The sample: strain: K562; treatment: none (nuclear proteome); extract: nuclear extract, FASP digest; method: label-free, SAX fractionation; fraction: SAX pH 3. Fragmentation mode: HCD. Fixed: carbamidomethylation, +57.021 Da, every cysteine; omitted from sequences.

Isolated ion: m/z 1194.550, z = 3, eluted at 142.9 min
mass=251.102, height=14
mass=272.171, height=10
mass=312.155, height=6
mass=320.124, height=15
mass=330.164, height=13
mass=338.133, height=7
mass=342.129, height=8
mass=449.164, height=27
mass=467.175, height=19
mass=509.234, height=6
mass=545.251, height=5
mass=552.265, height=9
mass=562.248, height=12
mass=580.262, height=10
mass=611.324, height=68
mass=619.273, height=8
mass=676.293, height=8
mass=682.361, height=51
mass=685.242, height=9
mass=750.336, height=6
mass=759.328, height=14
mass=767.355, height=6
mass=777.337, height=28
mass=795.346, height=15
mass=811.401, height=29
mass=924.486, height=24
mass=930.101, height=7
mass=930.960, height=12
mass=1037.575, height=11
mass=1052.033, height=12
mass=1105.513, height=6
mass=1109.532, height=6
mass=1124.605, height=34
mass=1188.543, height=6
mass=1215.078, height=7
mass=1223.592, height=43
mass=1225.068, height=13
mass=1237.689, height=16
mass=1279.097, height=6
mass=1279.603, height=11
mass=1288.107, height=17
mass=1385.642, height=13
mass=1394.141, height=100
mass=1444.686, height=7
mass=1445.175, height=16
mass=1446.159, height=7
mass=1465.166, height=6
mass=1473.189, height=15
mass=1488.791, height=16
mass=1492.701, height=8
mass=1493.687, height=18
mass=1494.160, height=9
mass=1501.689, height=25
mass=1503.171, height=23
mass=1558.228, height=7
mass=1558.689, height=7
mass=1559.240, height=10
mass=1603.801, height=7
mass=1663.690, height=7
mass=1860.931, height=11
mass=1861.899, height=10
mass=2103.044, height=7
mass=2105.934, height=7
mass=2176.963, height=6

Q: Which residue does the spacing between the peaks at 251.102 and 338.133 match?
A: A residue mass of 87.032, that of serine (S), matches the observed gap of 87.031.

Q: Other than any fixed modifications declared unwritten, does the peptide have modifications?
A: No, nothing to report.

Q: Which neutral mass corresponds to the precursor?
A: Neutral mass = 3 × (m/z − 1.00728) = 3580.628 Da.

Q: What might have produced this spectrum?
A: SYSELGGTPDEPMDLEGAEDNHLSLLEAPGGQPR, confident

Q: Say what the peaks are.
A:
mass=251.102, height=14 [b2]
mass=272.171, height=10 [y2]
mass=312.155, height=6 [internal SEL-H2O]
mass=320.124, height=15 [b3-H2O]
mass=330.164, height=13 [internal SEL]
mass=338.133, height=7 [b3]
mass=342.129, height=8 [internal PDE]
mass=449.164, height=27 [b4-H2O]
mass=467.175, height=19 [b4]
mass=509.234, height=6 [?]
mass=545.251, height=5 [?]
mass=552.265, height=9 [a5]
mass=562.248, height=12 [b5-H2O]
mass=580.262, height=10 [b5]
mass=611.324, height=68 [y6]
mass=619.273, height=8 [b6-H2O]
mass=676.293, height=8 [b7-H2O]
mass=682.361, height=51 [y7]
mass=685.242, height=9 [?]
mass=750.336, height=6 [?]
mass=759.328, height=14 [?]
mass=767.355, height=6 [a8]
mass=777.337, height=28 [b8-H2O]
mass=795.346, height=15 [b8]
mass=811.401, height=29 [y8]
mass=924.486, height=24 [y9]
mass=930.101, height=7 [?]
mass=930.960, height=12 [y18(2+)]
mass=1037.575, height=11 [y10]
mass=1052.033, height=12 [y20(2+)]
mass=1105.513, height=6 [?]
mass=1109.532, height=6 [y21(2+)]
mass=1124.605, height=34 [y11]
mass=1188.543, height=6 [precursor-H2O(3+)]
mass=1215.078, height=7 [y23-NH3(2+)]
mass=1223.592, height=43 [y23(2+)]
mass=1225.068, height=13 [?]
mass=1237.689, height=16 [y12]
mass=1279.097, height=6 [y24-H2O(2+)]
mass=1279.603, height=11 [y24-NH3(2+)]
mass=1288.107, height=17 [y24(2+)]
mass=1385.642, height=13 [y26-NH3(2+)]
mass=1394.141, height=100 [y26(2+)]
mass=1444.686, height=7 [y27(2+)]
mass=1445.175, height=16 [y27(2+) 13C]
mass=1446.159, height=7 [?]
mass=1465.166, height=6 [?]
mass=1473.189, height=15 [y28(2+)]
mass=1488.791, height=16 [y14]
mass=1492.701, height=8 [y29-H2O(2+)]
mass=1493.687, height=18 [?]
mass=1494.160, height=9 [?]
mass=1501.689, height=25 [y29(2+)]
mass=1503.171, height=23 [?]
mass=1558.228, height=7 [y30(2+)]
mass=1558.689, height=7 [?]
mass=1559.240, height=10 [?]
mass=1603.801, height=7 [y15]
mass=1663.690, height=7 [?]
mass=1860.931, height=11 [y18]
mass=1861.899, height=10 [?]
mass=2103.044, height=7 [y20]
mass=2105.934, height=7 [?]
mass=2176.963, height=6 [?]

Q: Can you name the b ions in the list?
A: b2, b3, b4, b5 and b8.

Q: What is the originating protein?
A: Hypermethylated in cancer 2 protein (HIC2, Q96JB3), residues 294 to 327.

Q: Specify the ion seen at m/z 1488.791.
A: m/z 1488.791 is identified as y14, representing the last 14 residues (NHLSLLEAPGGQPR), charge 1+.

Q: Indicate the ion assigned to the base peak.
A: At m/z 1394.141 the ion is y26(2+), which denotes the last 26 residues (PDEPMDLEGAEDNHLSLLEAPGGQPR), charge 2+.